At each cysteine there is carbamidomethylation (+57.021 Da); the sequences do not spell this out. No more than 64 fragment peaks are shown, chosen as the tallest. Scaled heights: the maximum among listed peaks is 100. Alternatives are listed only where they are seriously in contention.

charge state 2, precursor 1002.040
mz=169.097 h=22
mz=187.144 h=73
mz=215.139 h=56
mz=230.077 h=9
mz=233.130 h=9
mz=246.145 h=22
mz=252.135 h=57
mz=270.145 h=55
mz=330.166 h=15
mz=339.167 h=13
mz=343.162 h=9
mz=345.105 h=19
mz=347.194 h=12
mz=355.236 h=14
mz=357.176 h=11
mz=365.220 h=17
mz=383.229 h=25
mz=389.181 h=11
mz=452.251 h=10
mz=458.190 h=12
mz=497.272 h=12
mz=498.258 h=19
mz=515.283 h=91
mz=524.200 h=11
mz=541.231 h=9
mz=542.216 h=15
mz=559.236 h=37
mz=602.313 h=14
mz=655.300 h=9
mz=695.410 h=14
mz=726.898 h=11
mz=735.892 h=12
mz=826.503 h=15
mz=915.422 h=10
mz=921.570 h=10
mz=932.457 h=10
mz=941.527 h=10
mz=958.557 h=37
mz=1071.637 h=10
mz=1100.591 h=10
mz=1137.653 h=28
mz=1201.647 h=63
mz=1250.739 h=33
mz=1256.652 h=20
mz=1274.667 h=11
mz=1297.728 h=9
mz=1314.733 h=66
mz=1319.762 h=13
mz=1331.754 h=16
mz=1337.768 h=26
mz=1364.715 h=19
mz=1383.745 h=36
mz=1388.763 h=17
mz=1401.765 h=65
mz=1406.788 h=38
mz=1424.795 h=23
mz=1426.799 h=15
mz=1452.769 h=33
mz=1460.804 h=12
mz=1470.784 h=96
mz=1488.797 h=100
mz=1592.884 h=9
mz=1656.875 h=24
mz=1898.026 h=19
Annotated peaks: a2 = 187.144, b2 = 215.139, y2 = 246.145, b3 = 330.166, int(LDN) = 343.162, int(DND) = 345.105, y3 = 347.194, int(LDND) = 458.190, b5-H2O = 541.231, b5-NH3 = 542.216, b5 = 559.236, b6-NH3 = 655.300, b8-NH3 = 915.422, y9-NH3 = 941.527, y9 = 958.557, y10 = 1071.637, y12-NH3 = 1314.733, y12 = 1331.754, b15-CH4SO = 1592.884, b15 = 1656.875
What it could be:
1. TLDNDIM(+15.99)LIKLSSPVTLN 0.90
Modified residues: oxidation on M7 | Calculated mass: 2002.0656 Da | Explained intensity: 29% | Bond coverage: 8 of 17 | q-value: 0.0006 | Measured neutral mass: 2002.065 Da

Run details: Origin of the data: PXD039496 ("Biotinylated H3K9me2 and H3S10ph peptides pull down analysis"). Sample organism: Mus musculus. Experimental condition: strain: EGFP-SSC cell line; material: spermatogonial stem cell lysate; treatment: H3S10ph peptide bait; time: 48 h differentiation co-culture; extract: biotin-streptavidin peptide pull-down, on-bead digest. Digested with trypsin. Measurements were performed with Orbitrap Fusion Lumos as the instrument. Fragment m/z values are singly charged equivalents where a charge could be assigned, and as recorded otherwise.